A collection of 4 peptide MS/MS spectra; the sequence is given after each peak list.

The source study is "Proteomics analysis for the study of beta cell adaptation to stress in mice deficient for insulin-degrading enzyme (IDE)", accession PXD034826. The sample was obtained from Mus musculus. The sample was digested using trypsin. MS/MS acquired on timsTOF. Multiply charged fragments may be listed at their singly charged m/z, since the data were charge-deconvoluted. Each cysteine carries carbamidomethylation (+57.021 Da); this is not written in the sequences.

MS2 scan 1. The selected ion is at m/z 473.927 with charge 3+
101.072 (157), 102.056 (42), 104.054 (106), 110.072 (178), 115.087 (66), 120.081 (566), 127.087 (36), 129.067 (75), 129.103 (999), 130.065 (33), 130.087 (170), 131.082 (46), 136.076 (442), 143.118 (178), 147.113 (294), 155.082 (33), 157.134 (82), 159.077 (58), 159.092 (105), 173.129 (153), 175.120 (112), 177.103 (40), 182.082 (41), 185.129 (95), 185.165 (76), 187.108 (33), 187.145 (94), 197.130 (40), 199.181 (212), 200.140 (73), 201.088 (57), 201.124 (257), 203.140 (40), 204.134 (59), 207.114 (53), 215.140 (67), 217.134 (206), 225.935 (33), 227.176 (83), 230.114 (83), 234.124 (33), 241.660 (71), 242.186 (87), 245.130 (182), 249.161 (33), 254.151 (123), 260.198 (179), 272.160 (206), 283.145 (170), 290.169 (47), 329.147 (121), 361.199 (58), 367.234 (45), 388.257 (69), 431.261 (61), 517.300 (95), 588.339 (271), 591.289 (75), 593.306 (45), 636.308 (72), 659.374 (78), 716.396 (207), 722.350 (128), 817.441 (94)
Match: VKPFMTGAAEQIK
Probability: 99%
Taxon: Mus musculus
Precursor neutral mass: 1418.759 Da
Annotated peaks:
147.113 y1
260.198 y2
388.257 y3
517.300 y4
588.339 y5
659.374 y6
716.396 y7
817.441 y8
129.103 y1-H2O
130.087 y1-NH3
242.186 y2-H2O
230.114 int(TGA)
329.147 int(AEQ)
101.072 imm(Q)
102.056 imm(E)
104.054 imm(M)
120.081 imm(F)

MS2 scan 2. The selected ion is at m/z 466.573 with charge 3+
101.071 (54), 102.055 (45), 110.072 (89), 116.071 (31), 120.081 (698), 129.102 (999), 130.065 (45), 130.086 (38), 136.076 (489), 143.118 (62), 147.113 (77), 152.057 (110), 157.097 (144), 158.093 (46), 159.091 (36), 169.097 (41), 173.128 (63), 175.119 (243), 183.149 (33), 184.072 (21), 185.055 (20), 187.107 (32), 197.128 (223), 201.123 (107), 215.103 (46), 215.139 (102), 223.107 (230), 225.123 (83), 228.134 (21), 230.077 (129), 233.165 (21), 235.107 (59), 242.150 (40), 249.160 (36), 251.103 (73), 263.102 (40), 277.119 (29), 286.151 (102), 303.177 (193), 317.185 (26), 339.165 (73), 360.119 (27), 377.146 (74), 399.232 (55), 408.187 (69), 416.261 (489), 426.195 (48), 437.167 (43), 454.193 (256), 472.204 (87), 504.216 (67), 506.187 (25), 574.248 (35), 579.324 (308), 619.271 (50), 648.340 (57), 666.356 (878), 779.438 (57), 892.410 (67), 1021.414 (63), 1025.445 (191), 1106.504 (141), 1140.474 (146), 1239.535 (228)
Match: ELNDFISYLQR
Probability: 99%
Taxon: Mus musculus
Precursor neutral mass: 1396.697 Da
Annotated peaks:
175.119 y1
303.177 y2
416.261 y3
579.324 y4
666.356 y5
779.438 y6
472.204 b4
619.271 b5
158.093 y1-NH3
286.151 y2-NH3
399.232 y3-NH3
648.340 y5-H2O
225.123 b2-H2O
339.165 b3-H2O
454.193 b4-H2O
102.055 a1
215.139 a2
173.128 int(IS-CO)
201.123 int(IS)
223.107 int(SY-CO)
228.134 int(LN)
230.077 int(ND)
235.107 int(DF-CO)
242.150 int(LQ)
251.103 int(SY)
263.102 int(DF)
377.146 int(NDF)
101.071 imm(Q)
120.081 imm(F)
136.076 imm(Y)

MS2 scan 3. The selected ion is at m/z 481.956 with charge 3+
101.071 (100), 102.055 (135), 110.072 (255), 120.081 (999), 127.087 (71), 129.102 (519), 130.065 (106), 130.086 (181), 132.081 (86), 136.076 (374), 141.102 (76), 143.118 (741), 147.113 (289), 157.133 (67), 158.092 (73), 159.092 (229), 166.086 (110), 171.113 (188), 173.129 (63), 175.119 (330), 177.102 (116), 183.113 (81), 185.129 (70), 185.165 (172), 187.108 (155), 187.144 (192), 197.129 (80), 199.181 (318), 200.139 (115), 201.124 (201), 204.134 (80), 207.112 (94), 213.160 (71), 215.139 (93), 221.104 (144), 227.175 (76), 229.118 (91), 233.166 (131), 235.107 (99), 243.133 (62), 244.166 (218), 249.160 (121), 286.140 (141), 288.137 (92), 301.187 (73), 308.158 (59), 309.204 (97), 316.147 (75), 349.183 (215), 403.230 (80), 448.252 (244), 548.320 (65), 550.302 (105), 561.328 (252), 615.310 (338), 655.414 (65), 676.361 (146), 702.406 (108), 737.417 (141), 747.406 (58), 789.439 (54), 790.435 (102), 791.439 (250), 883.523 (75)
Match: KTLQLALDLVSSR
Probability: 90%
Taxon: Mus musculus
Precursor neutral mass: 1442.846 Da
Annotated peaks:
175.119 y1
349.183 y3
448.252 y4
561.328 y5
676.361 y6
789.439 y7
655.414 b6
883.523 b8
158.092 y1-NH3
101.071 imm(Q)

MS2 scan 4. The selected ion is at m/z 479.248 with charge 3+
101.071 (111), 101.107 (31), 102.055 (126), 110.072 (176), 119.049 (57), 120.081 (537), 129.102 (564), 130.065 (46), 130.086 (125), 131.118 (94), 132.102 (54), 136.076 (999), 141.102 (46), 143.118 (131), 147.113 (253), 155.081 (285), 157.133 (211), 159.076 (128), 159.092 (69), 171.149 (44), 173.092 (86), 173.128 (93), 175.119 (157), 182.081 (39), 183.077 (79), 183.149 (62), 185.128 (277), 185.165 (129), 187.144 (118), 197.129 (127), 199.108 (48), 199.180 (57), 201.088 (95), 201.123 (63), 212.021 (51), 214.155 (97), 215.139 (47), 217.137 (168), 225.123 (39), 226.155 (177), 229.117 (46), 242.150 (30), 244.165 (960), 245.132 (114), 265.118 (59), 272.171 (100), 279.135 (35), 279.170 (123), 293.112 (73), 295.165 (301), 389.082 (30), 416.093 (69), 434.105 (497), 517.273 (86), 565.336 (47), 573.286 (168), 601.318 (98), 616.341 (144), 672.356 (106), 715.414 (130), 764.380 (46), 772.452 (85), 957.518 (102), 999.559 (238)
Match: KESLDVYELDPK
Probability: 99%
Taxon: Mus musculus
Precursor neutral mass: 1434.722 Da
Annotated peaks:
147.113 y1
244.165 y2
601.318 y5
764.380 y6
173.092 b3^2
573.286 b5
672.356 b6
129.102 y1-H2O
130.086 y1-NH3
226.155 y2-H2O
101.107 a1
102.055 imm(E)
136.076 imm(Y)